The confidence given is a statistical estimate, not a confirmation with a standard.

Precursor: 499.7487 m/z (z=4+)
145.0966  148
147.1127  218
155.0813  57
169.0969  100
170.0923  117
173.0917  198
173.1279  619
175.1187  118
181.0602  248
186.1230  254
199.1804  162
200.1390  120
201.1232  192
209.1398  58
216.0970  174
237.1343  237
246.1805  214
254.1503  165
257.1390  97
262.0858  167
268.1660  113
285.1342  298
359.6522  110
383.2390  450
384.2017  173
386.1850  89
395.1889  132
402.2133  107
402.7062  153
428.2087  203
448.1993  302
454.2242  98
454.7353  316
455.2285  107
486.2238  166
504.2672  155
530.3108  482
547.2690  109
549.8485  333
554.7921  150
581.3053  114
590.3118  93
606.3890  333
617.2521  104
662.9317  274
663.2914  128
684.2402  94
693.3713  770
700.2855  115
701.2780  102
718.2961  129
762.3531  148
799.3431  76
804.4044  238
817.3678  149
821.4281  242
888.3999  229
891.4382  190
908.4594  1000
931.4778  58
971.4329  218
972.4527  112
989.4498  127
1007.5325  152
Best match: NM[+15.9949]FHATVATVSQYFHVK (prob. 99%)
PTMs: oxidation on M2
Theoretical neutral mass: 1994.9673 Da
What each peak is: y1 +K = 147.1127, y2 +V = 246.1805, y3 +H = 383.2390, y4 +F = 530.3108, y5 +Y = 693.3713, y6 +Q = 821.4281, y7 +S = 908.4594, y7++ = 454.7353, y8 +V = 1007.5325, y8++ = 504.2672, y9++ +T = 554.7921, y10++ +A = 590.3118, b2 +NM[+15.9949] = 262.0858, b5 +FHA = 617.2521, b6 +T = 718.2961, b6++ = 359.6522, b7 +V = 817.3678, b8 +A = 888.3999, b9 +T = 989.4498, y6-NH3 = 804.4044, y6-NH3++ = 402.7062, y7-NH3 = 891.4382, y10-H2O++ = 581.3053, b6-H2O = 700.2855, b6-NH3 = 701.2780, b9-H2O = 971.4329, b9-H2O++ = 486.2238, internal AT-CO = 145.0966, internal AT-H2O = 155.0813, internal AT = 173.0917, internal TV-CO = 173.1279, internal TV = 201.1232, internal HV-CO = 209.1398, internal SQ = 216.0970, internal HV = 237.1343, internal FH-CO = 257.1390, internal FH = 285.1342, internal FHV = 384.2017, internal YFH = 448.1993, internal YFHV = 547.2690

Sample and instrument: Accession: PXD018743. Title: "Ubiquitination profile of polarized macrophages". Biological source: Mus musculus. Sample details: material: macrophages; treatment: vehicle (PBS); extract: K-ε-GG ubiquitin remnant peptide enrichment. Digestion enzyme: trypsin. Instrument: Q Exactive (fragmentation by HCD).